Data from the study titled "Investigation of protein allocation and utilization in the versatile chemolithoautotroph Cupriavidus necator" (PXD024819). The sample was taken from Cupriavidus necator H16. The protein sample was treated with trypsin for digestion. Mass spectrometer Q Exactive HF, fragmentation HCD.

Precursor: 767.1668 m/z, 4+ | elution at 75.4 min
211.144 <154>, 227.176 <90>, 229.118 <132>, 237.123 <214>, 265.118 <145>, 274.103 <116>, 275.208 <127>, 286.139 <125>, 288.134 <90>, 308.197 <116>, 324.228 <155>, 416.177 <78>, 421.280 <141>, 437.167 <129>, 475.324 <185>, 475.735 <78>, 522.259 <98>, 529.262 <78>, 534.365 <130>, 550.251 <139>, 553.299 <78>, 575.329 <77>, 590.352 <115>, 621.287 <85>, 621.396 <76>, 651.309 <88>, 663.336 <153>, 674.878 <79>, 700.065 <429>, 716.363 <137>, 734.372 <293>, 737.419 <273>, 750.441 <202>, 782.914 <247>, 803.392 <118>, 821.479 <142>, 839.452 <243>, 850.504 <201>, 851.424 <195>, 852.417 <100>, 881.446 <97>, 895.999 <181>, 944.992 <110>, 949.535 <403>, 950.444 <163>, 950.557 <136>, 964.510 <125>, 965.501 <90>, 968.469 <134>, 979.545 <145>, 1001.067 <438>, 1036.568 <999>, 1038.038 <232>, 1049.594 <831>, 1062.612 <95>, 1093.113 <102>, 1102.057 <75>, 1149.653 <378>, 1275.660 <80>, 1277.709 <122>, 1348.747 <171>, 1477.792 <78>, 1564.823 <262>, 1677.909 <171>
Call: YTGDILAFSPPLIISEAQIGELFDTVKK [99%]
Theoretical neutral mass: 3064.6373 Da
Intensity explained: 77%
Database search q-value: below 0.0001
Organism: Cupriavidus necator
Measured neutral mass: 3064.638 Da
Residues whose order the peaks leave open: Y1-T2, G3-D4, P11-L12, T25-V26
Marked peaks: internal PL (211.144), internal IL (227.176), internal DI (229.118), a2 (237.123), b2 (265.118), internal TGD (274.103), y2 (275.208), internal GDI (286.139), internal PPL (308.197), internal PLI (324.228), internal SEAQ (416.177), internal PPLI (421.280), b4 (437.167), y4 (475.324), a5 (522.259), internal PPLII (534.365), b5 (550.251), y10^2 (575.329), y5 (590.352), internal PPLIIS (621.396), b6 (663.336), y12^2 (674.878), y19^3 (700.065), b7-H2O (716.363), b7 (734.372), y6 (737.419), y14^2 (782.914), y15^2 (839.452), y7 (850.504), b8 (881.446), y16^2 (895.999), b9 (968.469), y8 (979.545), y18^2 (1001.067), y9 (1036.568), y19^2 (1049.594), y20^2 (1093.113), y10 (1149.653), b12 (1275.660), y11 (1277.709), y12 (1348.747), y13 (1477.792), y14 (1564.823), y15 (1677.909)